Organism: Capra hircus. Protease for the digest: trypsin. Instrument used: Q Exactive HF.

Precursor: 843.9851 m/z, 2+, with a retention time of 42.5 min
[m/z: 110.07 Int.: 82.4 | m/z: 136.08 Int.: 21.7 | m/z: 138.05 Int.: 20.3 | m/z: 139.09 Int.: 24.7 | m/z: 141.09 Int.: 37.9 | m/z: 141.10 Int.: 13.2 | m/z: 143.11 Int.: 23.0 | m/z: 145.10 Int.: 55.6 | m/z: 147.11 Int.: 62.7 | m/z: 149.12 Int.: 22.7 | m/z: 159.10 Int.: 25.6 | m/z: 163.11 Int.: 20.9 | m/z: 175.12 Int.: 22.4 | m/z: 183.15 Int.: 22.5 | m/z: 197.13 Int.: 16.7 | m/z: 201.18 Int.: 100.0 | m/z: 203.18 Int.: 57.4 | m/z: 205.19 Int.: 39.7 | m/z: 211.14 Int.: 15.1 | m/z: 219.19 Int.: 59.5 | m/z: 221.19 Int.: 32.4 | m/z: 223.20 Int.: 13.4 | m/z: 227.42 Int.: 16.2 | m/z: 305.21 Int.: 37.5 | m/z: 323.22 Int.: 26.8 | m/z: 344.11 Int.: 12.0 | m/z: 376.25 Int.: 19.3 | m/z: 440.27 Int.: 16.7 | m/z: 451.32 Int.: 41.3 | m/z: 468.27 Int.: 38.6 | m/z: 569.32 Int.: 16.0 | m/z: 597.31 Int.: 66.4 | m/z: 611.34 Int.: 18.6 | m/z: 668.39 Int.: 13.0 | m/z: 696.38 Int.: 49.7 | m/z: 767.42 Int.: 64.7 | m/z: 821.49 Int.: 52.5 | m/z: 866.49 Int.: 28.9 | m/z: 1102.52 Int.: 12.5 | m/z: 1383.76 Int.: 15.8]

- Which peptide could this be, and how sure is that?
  {"(itraq8)-YEVAVPLC(cam)K(itraq8)": "99%"}

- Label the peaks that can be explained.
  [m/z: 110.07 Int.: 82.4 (?) | m/z: 136.08 Int.: 21.7 (imm(Y)) | m/z: 138.05 Int.: 20.3 (?) | m/z: 139.09 Int.: 24.7 (?) | m/z: 141.09 Int.: 37.9 (?) | m/z: 141.10 Int.: 13.2 (?) | m/z: 143.11 Int.: 23.0 (?) | m/z: 145.10 Int.: 55.6 (?) | m/z: 147.11 Int.: 62.7 (?) | m/z: 149.12 Int.: 22.7 (?) | m/z: 159.10 Int.: 25.6 (?) | m/z: 163.11 Int.: 20.9 (?) | m/z: 175.12 Int.: 22.4 (?) | m/z: 183.15 Int.: 22.5 (?) | m/z: 197.13 Int.: 16.7 (?) | m/z: 201.18 Int.: 100.0 (?) | m/z: 203.18 Int.: 57.4 (?) | m/z: 205.19 Int.: 39.7 (?) | m/z: 211.14 Int.: 15.1 (?) | m/z: 219.19 Int.: 59.5 (?) | m/z: 221.19 Int.: 32.4 (?) | m/z: 223.20 Int.: 13.4 (?) | m/z: 227.42 Int.: 16.2 (?) | m/z: 305.21 Int.: 37.5 (tag ion) | m/z: 323.22 Int.: 26.8 (?) | m/z: 344.11 Int.: 12.0 (?) | m/z: 376.25 Int.: 19.3 (?) | m/z: 440.27 Int.: 16.7 (a1) | m/z: 451.32 Int.: 41.3 (y1) | m/z: 468.27 Int.: 38.6 (b1) | m/z: 569.32 Int.: 16.0 (a2) | m/z: 597.31 Int.: 66.4 (b2) | m/z: 611.34 Int.: 18.6 (y2) | m/z: 668.39 Int.: 13.0 (a3) | m/z: 696.38 Int.: 49.7 (b3) | m/z: 767.42 Int.: 64.7 (b4) | m/z: 821.49 Int.: 52.5 (y4) | m/z: 866.49 Int.: 28.9 (b5) | m/z: 1102.52 Int.: 12.5 (?) | m/z: 1383.76 Int.: 15.8 (?)]